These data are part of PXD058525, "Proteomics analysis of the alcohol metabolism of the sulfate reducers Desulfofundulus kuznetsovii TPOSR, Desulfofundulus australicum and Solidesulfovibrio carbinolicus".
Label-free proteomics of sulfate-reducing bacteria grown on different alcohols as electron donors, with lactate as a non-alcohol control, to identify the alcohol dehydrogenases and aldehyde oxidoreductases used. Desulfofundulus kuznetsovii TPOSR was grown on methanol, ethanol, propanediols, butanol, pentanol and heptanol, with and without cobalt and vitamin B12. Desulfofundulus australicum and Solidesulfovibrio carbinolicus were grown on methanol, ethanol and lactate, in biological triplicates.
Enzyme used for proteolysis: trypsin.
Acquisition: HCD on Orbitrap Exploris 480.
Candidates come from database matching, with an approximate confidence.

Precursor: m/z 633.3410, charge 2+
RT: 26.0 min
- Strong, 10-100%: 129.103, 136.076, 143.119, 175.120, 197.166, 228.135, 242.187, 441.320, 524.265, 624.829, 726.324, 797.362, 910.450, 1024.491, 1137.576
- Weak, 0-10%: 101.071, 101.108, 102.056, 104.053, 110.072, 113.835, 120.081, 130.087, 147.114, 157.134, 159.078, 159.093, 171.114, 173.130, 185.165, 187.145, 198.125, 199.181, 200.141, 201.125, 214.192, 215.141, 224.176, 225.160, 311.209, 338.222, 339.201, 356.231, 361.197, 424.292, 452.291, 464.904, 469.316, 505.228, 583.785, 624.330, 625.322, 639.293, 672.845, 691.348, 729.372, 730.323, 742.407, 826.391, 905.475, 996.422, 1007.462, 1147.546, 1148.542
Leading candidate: KLNIASDYWR
Estimated confidence: near certain
Modified residues: none | Monoisotopic mass: 1264.6564 Da | Precursor mass error: +8.7 ppm | Explained intensity: 63% | Protein: Diphosphate--fructose-6-phosphate 1-phosphotransferase (C3Y92_15425, A0A4P6HPC6) | Residues whose order the peaks leave open: none
Identified fragments: y1 at 175.120, y2 at 361.197, y3 at 524.265, y4 at 639.293, y5 at 726.324, y6 at 797.362, y7 at 910.450, y8 at 1024.491, y9 at 1137.576, b2 at 242.187, b3 at 356.231, b4 at 469.316, b7 at 742.407, b8 at 905.475, y8-NH3 at 1007.462, b2-H2O at 224.176, b2-NH3 at 225.160, b3-H2O at 338.222, b3-NH3 at 339.201, b4-NH3 at 452.291, a1 at 101.108, a2 at 214.192, a4 at 441.320, precursor-H2O^2 at 624.330, precursor-NH3^2 at 624.829, internal AS at 159.078, internal LN-CO at 200.141, internal LN at 228.135, imm Y at 136.076, imm W at 159.093